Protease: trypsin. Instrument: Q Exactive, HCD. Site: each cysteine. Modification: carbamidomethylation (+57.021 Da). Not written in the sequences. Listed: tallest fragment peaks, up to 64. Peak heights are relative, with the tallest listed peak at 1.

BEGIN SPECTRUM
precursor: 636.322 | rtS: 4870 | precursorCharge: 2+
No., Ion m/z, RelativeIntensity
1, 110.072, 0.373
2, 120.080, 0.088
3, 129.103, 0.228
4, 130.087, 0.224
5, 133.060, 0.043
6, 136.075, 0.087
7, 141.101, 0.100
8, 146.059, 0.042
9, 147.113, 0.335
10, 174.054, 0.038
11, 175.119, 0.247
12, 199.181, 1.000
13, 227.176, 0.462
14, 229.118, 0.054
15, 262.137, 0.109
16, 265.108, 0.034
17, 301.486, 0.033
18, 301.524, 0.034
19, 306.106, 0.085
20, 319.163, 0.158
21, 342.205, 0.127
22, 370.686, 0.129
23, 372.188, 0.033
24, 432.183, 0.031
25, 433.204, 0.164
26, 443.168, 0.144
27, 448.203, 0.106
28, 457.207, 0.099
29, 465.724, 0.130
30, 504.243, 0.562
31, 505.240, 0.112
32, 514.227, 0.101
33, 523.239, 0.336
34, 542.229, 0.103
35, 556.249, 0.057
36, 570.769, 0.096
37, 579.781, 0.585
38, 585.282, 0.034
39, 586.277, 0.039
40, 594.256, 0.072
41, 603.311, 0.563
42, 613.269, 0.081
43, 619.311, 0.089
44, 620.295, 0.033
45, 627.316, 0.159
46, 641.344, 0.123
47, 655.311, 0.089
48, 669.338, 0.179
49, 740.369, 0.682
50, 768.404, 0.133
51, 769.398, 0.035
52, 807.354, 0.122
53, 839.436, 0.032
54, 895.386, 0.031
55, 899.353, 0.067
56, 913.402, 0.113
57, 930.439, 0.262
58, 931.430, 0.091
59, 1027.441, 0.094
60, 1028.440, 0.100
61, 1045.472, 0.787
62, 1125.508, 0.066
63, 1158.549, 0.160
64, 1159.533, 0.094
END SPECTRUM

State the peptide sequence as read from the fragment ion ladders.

The neutral mass calculated from the precursor m/z 636.322 and charge 2+ is 1270.629 Da.

y-ion ladder, read starting at the C-terminus, from H2O plus a proton (19.018):
y1 147.113: +128.095 = K
y2 262.137: +115.024 = D
y3 319.163: +57.026 = G
y4 433.204: +114.041 = N
y5 504.243: +71.039 = A
y6 603.311: +99.068 = V
y7 740.369: +137.058 = H
y8 930.439: +190.070 = W(+3.99)
y9 1045.472: +115.033 = D
y10 1158.549: +113.077 = L/I
Mass difference, last y ion to MH+: 113.09 = L/I

b series read N-terminus first; origin at a proton (1.007):
b2 227.176: +226.169 = perhaps L/I + L/I
b3 342.205: +115.029 = D
b 669.338: +327.133 = a gap of unknown composition
b 768.404: +99.066 = V
b 839.436: +71.032 = A

Match = ILDW[Trp->Kynurenin]HVANGDK, mass (calc.) = 1270.631 Da. The steps do not tell L from I, so the letters chosen there are not shown by the ladders.

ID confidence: 90%
Peak identities:
199.181	a(2)
1045.472	y(9)
740.369	y(7)
579.781	y(10)(2+)
603.311	y(6)
504.243	y(5)
227.176	b(2)
110.072	immonium H
523.239	y(9)(2+)
147.113	y(1)
930.439	y(8)
129.103	y(1)-H2O
130.087	y(1)-NH3
669.338	b(5)
433.204	y(4)
1158.549	y(10)
627.316	parent-H2O(2+)
319.163	y(3)
443.168	DW[Trp->Kynurenin]H internal
768.404	b(6)
465.724	y(8)(2+)
370.686	y(7)(2+)
342.205	b(3)
641.344	a(5)
262.137	y(2)
514.227	y(9)-H2O(2+)
1028.440	y(9)-NH3
457.207	y(8)-NH3(2+)
570.769	y(10)-H2O(2+)
306.106	DW[Trp->Kynurenin] internal
556.249	LDW[Trp->Kynurenin]H internal
229.118	LD internal
586.277	y(6)-NH3
839.436	b(7)